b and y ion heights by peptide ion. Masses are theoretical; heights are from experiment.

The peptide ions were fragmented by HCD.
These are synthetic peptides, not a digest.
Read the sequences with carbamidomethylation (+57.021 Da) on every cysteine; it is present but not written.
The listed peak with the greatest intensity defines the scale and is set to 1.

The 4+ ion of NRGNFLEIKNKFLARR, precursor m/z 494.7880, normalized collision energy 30
(175.12,0.13) "y1"
(221.61,0.01) "b4^2+"
(271.15,0.02) "b2"
(295.15,0.08) "b5^2+"
(331.71,0.02) "y5^2+"
(344.89,0.05) "y8^3+"
(351.69,0.04) "b6^2+"
(382.58,0.31) "y9^3+"
(395.76,0.03) "y6^2+"
(402.26,0.02) "y3"
(416.21,0.02) "b7^2+"
(425.59,0.04) "y10^3+"
(442.22,0.25) "b4"
(452.78,0.34) "y7^2+"
(463.29,0.09) "y11^3+"
(512.31,0.03) "y12^3+"
(515.34,0.02) "y4"
(516.82,0.60) "y8^2+"
(569.33,0.03) "y14^3+"
(573.37,0.57) "y9^2+"
(589.28,0.68) "b5"
(601.34,0.05) "b15^3+"
(621.37,0.02) "y15^3+"
(637.89,1.00) "y10^2+"
(694.43,0.12) "y11^2+"
(702.37,0.11) "b6"
(831.41,0.19) "b7"
(944.49,0.03) "b8"

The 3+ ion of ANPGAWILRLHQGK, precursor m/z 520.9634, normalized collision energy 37
(147.11,0.35) "y1"
(186.09,0.62) "b2"
(204.13,0.32) "y2"
(283.14,0.05) "b3"
(332.19,0.26) "y3"
(426.26,0.05) "y7^2+"
(469.25,0.18) "y4"
(482.81,0.16) "y8^2+"
(575.85,0.30) "y9^2+"
(582.34,0.12) "y5"
(611.36,0.32) "y10^2+"
(639.88,1.00) "y11^2+"
(688.40,0.71) "y12^2+"
(738.44,0.19) "y6"
(851.52,0.47) "y7"
(964.61,0.42) "y8"
(1150.68,0.15) "y9"
(1278.74,0.08) "y11"

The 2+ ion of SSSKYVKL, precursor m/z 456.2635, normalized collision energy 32
(132.10,0.93) "y1"
(175.07,0.60) "b2"
(260.20,0.93) "y2"
(359.27,0.25) "y3"
(369.23,0.34) "y6^2+"
(390.20,0.37) "b4"
(390.72,0.15) "b7^2+"
(412.75,0.39) "y7^2+"
(522.33,0.48) "y4"
(553.26,0.92) "b5"
(650.42,0.22) "y5"
(652.33,1.00) "b6"
(737.46,0.60) "y6"
(780.43,0.09) "b7"
(824.49,0.14) "y7"

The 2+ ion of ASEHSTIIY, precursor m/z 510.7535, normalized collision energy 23
(182.08,0.92) "y1"
(295.17,0.26) "y2"
(363.67,0.04) "b7^2+"
(420.22,0.10) "b8^2+"
(425.18,0.01) "b4"
(512.21,0.02) "b5"
(613.26,0.08) "b6"
(726.34,0.95) "b7"
(839.43,1.00) "b8"

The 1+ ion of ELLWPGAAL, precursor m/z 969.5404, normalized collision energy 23
(243.13,0.01) "b2"
(356.22,0.08) "b3"
(428.25,1.00) "y5"
(542.30,0.07) "b4"
(614.33,0.17) "y6"
(639.35,0.02) "b5"
(727.41,0.02) "y7"
(767.41,0.10) "b7"
(838.45,0.10) "b8"

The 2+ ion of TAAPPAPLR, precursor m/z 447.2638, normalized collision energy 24
(173.09,0.16) "b2"
(244.13,0.10) "b3"
(277.18,0.04) "y5^2+"
(325.70,1.00) "y6^2+"
(361.22,0.08) "y7^2+"
(385.26,0.01) "y3"
(456.29,0.01) "y4"
(553.35,0.26) "y5"
(650.40,0.32) "y6"
(721.44,0.08) "y7"

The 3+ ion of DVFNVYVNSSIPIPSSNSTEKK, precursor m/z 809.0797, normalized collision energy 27
(147.11,0.04) "y1"
(215.10,0.24) "b2"
(362.17,0.08) "b3"
(476.21,0.18) "b4"
(489.25,0.31) "y9^2+"
(575.28,0.21) "b5"
(594.32,0.18) "y11^2+"
(650.86,0.06) "y12^2+"
(694.38,0.03) "y13^2+"
(737.89,0.07) "y14^2+"
(793.41,0.06) "y7"
(794.91,0.14) "y15^2+"
(837.41,0.04) "b7"
(844.45,0.12) "y16^2+"
(880.44,0.03) "y8"
(925.98,0.44) "y17^2+"
(975.51,0.10) "y18^2+"
(977.49,0.64) "y9"
(1032.53,0.10) "y19^2+"
(1106.07,0.12) "y20^2+"
(1187.63,1.00) "y11"
(1300.71,0.04) "y12"
(1387.74,0.06) "y13"
(1588.82,0.04) "y15"

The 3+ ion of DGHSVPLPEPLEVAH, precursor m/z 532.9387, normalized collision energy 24
(156.08,0.09) "y1"
(297.14,0.33) "b6^2+"
(310.11,0.03) "b3"
(326.18,0.04) "y3"
(333.18,0.75) "y6^2+"
(353.68,0.09) "b7^2+"
(397.15,0.03) "b4"
(402.21,0.22) "b8^2+"
(446.23,0.77) "y8^2+"
(455.22,0.08) "y4"
(466.73,0.07) "b9^2+"
(496.22,0.37) "b5"
(515.25,0.01) "b10^2+"
(568.31,0.07) "y5"
(593.27,0.16) "b6"
(665.36,1.00) "y6"
(706.35,0.88) "b7"
(794.40,0.07) "y7"
(891.46,0.32) "y8"
(932.45,0.18) "b9"

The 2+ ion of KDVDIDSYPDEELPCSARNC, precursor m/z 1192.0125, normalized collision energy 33
(244.13,0.12) "b2"
(343.20,0.15) "b3"
(449.19,0.05) "y3"
(458.22,0.25) "b4"
(520.23,0.05) "y4"
(571.31,0.15) "b5"
(607.26,0.05) "y5"
(686.34,0.22) "b6"
(767.29,0.05) "y6"
(773.37,0.08) "b7"
(864.35,0.67) "y7"
(936.43,0.17) "b8"
(977.43,0.20) "y8"
(1045.97,0.01) "b18^2+"
(1106.47,0.12) "y9"
(1148.51,0.03) "b10"
(1235.51,0.29) "y10"
(1277.55,0.02) "b11"
(1350.54,0.06) "y11"
(1406.60,0.03) "b12"
(1447.59,1.00) "y12"
(1519.68,0.04) "b13"
(1610.66,0.11) "y13"
(1697.69,0.22) "y14"
(1812.72,0.15) "y15"
(1925.80,0.05) "y16"

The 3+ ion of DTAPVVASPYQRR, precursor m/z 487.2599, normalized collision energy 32
(175.12,0.06) "y1"
(217.08,0.08) "b2"
(360.20,0.03) "y5^2+"
(403.72,0.03) "y6^2+"
(439.24,0.13) "y7^2+"
(488.77,0.50) "y8^2+"
(538.30,0.32) "y9^2+"
(586.83,1.00) "y10^2+"
(622.34,0.31) "y4"
(719.39,0.02) "y5"
(806.43,0.02) "y6"
(877.46,0.02) "y7"
(976.53,0.02) "y8"

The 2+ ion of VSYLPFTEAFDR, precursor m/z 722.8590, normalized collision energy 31
(175.12,0.08) "y1"
(187.11,0.04) "b2"
(350.17,0.11) "b3"
(437.21,0.01) "y3"
(463.26,0.02) "b4"
(491.74,0.13) "y8^2+"
(508.25,0.04) "y4"
(548.28,0.03) "y9^2+"
(637.29,0.03) "y5"
(738.34,0.09) "y6"
(885.41,0.07) "y7"
(982.46,1.00) "y8"
(1095.55,0.08) "y9"
(1258.61,0.04) "y10"
(1345.64,0.03) "y11"

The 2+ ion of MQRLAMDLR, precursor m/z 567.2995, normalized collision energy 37
(175.12,0.23) "y1"
(260.11,0.05) "b2"
(288.20,1.00) "y2"
(403.23,0.02) "y3"
(416.21,0.06) "b3"
(423.70,0.01) "b7^2+"
(529.29,0.02) "b4"
(534.27,0.02) "y4"
(600.33,0.03) "b5"
(605.31,0.05) "y5"
(718.39,0.07) "y6"
(731.37,0.04) "b6"
(846.40,0.66) "b7"
(959.48,0.01) "b8"

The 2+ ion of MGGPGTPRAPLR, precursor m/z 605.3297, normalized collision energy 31
(175.12,1.00) "y1"
(189.07,0.05) "b2"
(246.09,0.07) "b3"
(343.14,0.03) "b4"
(355.23,0.13) "y6^2+"
(385.26,0.10) "y3"
(400.16,0.08) "b5"
(456.29,0.11) "y4"
(482.79,0.12) "y9^2+"
(501.21,0.07) "b6"
(511.30,0.11) "y10^2+"
(539.81,0.10) "y11^2+"
(709.45,0.07) "y6"
(754.37,0.09) "b8"
(825.40,0.07) "b9"
(867.52,0.03) "y8"
(1035.54,0.55) "b11"

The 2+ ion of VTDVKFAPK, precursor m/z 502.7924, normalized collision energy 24
(147.11,0.06) "y1"
(201.12,0.35) "b2"
(244.17,0.24) "y2"
(315.20,0.06) "y3"
(316.15,0.15) "b3"
(345.22,0.06) "y6^2+"
(402.73,0.34) "y7^2+"
(415.22,0.08) "b4"
(429.74,0.01) "b8^2+"
(453.26,1.00) "y8^2+"
(462.27,0.12) "y4"
(543.31,0.02) "b5"
(590.37,0.22) "y5"
(689.43,0.21) "y6"
(761.42,0.22) "b7"
(804.46,0.67) "y7"
(858.47,0.03) "b8"
(905.51,0.26) "y8"